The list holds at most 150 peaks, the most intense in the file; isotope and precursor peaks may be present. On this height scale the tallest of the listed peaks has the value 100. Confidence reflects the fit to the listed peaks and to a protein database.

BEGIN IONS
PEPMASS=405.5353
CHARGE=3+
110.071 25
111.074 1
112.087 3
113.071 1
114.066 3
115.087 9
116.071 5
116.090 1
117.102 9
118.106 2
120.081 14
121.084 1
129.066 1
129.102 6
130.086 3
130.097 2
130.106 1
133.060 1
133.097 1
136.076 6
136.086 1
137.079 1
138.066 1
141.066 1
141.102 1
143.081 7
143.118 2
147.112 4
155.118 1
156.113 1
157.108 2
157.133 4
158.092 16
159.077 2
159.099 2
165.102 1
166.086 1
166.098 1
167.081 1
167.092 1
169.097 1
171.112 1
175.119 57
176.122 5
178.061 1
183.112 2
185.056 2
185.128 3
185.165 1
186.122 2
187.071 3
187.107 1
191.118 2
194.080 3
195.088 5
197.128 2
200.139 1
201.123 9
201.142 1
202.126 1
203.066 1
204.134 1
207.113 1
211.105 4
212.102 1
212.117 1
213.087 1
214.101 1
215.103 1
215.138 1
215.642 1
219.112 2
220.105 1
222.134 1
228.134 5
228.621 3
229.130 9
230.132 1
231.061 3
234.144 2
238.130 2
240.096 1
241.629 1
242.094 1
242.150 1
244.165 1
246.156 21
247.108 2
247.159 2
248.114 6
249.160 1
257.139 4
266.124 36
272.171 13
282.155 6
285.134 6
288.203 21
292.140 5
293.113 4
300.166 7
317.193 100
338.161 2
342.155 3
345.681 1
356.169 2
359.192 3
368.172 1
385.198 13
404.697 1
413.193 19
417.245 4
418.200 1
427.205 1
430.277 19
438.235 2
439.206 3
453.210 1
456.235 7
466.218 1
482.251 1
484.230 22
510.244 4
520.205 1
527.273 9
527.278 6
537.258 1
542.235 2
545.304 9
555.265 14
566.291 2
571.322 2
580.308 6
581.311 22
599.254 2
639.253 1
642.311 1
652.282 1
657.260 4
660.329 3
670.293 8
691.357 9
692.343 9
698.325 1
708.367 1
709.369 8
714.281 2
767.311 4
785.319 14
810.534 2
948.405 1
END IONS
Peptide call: AGHFAADDIAAR (0.99)
Modified residues: none
Chemical formula: C52H79N17O17
Calculated monoisotopic mass: 1213.5840 Da
Precursor mass error: +0.1 ppm
Intensity explained: 66%
Cleavage: one end was not made by the enzyme
Labelled peaks:
175.12 → y1 +R
246.16 → y2 +A
317.19 → y3 +A
159.10 → y3(2+)
430.28 → y4 +I
215.64 → y4(2+)
545.30 → y5 +D
660.33 → y6 +D
129.07 → b2 +AG
266.12 → b3 +H
413.19 → b4 +F
484.23 → b5 +A
555.27 → b6 +A
670.29 → b7 +D
785.32 → b8 +D
157.11 → y1-H2O
158.09 → y1-NH3
229.13 → y2-NH3
300.17 → y3-NH3
248.11 → b3-H2O
466.22 → b5-H2O
537.26 → b6-H2O
652.28 → b7-H2O
767.31 → b8-H2O
238.13 → a3
385.20 → a4
456.24 → a5
527.27 → a6
115.09 → int(AA-CO)
143.08 → int(AA)
157.13 → int(IA-CO)
159.08 → int(AD-CO)
167.09 → int(GH-CO)
185.13 → int(IA)
187.07 → int(AD)
191.12 → int(FA-CO)
195.09 → int(GH)
203.07 → int(DD-CO)
219.11 → int(FA)
231.06 → int(DD)
257.14 → int(HF-CO)
285.13 → int(HF)
342.16 → int(GHF)
356.17 → int(HFA)
427.21 → int(HFAA)
110.07 → imm H
112.09 → imm R-NH3
120.08 → imm F
111.07 → imm H 13C
116.09 → int(AA-CO) 13C
121.08 → imm F 13C
176.12 → y1 13C
230.13 → y2-NH3 13C
247.16 → y2 13C

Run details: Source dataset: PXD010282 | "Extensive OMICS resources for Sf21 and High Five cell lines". Organisms in this study: Spodoptera frugiperda and Trichoplusia ni. Recorded for this sample: strain: Sf21; material: cells; extract: tryptic peptides, high pH reversed-phase prefractionated; method: MaxQuant Andromeda peak list, HCD FTMS. The sample was digested using trypsin. Where isotope peaks gave a fragment's charge, it was converted to its singly charged m/z.